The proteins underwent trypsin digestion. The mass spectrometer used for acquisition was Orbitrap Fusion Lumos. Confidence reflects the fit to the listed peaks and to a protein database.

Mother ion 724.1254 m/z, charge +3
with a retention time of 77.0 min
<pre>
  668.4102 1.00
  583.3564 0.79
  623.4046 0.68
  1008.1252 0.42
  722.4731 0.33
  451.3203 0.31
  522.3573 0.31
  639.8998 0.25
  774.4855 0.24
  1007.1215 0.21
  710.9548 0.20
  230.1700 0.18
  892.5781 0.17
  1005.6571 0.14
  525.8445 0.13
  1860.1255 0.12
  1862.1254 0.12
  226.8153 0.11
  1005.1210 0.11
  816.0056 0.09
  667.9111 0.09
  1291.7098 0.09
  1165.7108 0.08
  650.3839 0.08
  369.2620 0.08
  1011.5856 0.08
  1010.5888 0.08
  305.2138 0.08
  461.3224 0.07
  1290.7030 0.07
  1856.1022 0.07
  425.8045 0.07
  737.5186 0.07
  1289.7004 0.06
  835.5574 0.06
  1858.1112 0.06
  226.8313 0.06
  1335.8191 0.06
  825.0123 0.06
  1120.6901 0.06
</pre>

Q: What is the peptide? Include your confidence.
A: {"[+304.2071]-K[+304.2071]IAEDLGLVTAK[+304.2071]": "99%"}

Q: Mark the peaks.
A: cleaved tag 305.2138, b1 2+ 369.2620, b2 2+ 425.8045, y1 451.3203, b3 2+ 461.3224, y2 522.3573, b4 2+ 525.8445, b5 2+ 583.3564, y3 623.4046, b6 2+ 639.8998, b7 2+ 668.4102, y4 722.4731, b1 737.5186, b9 2+ 774.4855, b10-H2O 2+ 816.0056, b10 2+ 825.0123, y5 835.5574, y6 892.5781, y7 1005.6571, y8 1120.6901, b5 1165.7108, b7 1335.8191